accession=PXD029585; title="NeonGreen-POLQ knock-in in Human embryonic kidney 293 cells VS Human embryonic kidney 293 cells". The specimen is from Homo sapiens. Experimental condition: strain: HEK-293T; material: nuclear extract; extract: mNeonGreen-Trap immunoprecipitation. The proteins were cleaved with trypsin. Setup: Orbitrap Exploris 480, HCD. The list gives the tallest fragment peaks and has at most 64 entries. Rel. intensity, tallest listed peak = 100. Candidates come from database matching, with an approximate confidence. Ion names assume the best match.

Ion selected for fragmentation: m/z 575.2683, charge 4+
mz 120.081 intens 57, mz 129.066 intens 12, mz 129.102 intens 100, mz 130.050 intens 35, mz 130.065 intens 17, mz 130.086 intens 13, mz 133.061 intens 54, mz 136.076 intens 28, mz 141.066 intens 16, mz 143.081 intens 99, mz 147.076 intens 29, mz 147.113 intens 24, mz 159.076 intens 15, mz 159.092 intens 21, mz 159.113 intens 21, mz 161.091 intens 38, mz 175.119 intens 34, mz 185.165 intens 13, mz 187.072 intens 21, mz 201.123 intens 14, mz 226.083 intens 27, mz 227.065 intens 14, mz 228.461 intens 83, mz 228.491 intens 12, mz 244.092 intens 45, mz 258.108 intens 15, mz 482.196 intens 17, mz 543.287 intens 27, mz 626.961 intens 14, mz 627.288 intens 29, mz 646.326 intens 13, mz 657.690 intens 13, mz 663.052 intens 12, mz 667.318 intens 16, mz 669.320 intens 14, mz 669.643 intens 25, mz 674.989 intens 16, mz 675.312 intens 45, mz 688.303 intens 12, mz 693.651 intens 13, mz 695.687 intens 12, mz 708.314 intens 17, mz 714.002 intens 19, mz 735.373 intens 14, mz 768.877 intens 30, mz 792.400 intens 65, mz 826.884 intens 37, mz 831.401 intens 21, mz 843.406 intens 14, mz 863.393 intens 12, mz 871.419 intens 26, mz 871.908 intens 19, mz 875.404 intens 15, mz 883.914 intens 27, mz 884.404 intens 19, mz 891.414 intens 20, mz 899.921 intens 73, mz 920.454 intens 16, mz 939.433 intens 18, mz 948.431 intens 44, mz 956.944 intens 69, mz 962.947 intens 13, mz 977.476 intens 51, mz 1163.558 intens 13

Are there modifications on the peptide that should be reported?
None to report.

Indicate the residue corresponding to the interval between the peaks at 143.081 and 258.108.
The peaks are 115.027 apart, matching aspartate (D) with residue mass 115.027.

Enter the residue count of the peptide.
22 amino acid residues.

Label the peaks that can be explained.
F immonium 120.081; y1-H2O 129.066; y1-NH3 130.050; b2 143.081; y1 147.076; AD-CO internal 159.076; W immonium 159.092; AD internal 187.072; y2-H2O 244.092; b3 258.108; b5-H2O 482.196; y6 735.373; y7 792.400; y16(2+) 871.419; b10 884.404; y17-NH3(2+) 891.414; y17(2+) 899.921; y8 920.454; y18-NH3(2+) 948.431; y18(2+) 956.944; y9 977.476; y10 1163.558

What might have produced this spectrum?
AADQNGGGGRHNWGQGFRLGDQ
Estimated probability: 0.99
Not ruled out: -

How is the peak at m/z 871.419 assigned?
m/z 871.419 = y16(2+); the last 16 residues (GGGRHNWGQGFRLGDQ), charge 2+.

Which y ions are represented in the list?
y1, y6, y7, y8, y9, y10, y16, y17 and y18.

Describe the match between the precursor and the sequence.
The m/z should be 575.2681 in theory, so the error is +0.3 ppm.

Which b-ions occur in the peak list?
b2, b3 and b10.